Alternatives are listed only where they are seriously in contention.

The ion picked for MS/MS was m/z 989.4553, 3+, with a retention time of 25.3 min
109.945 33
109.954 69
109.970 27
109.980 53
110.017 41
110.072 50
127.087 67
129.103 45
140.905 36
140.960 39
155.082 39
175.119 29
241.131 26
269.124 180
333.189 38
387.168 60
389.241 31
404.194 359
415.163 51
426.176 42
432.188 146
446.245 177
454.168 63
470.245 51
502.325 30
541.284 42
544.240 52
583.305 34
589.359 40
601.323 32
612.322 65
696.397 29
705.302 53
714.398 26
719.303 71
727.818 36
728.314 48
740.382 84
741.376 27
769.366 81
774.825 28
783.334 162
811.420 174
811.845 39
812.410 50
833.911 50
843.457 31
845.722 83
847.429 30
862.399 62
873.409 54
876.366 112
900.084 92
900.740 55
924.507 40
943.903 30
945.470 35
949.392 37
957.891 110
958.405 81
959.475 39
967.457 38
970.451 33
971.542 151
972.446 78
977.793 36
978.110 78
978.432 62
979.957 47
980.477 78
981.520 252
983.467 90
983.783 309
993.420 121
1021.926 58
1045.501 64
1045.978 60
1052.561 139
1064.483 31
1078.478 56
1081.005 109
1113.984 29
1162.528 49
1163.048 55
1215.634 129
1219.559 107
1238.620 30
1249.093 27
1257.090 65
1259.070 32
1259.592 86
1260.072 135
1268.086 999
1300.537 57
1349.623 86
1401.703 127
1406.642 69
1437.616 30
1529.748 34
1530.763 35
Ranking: not identified

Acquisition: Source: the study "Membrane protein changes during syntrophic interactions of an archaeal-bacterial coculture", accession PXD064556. The study's record names Nitratidesulfovibrio vulgaris str. Hildenborough and Methanococcus maripaludis S2. The protease here was trypsin. Spectra from Orbitrap Exploris 480, fragmentation method HCD.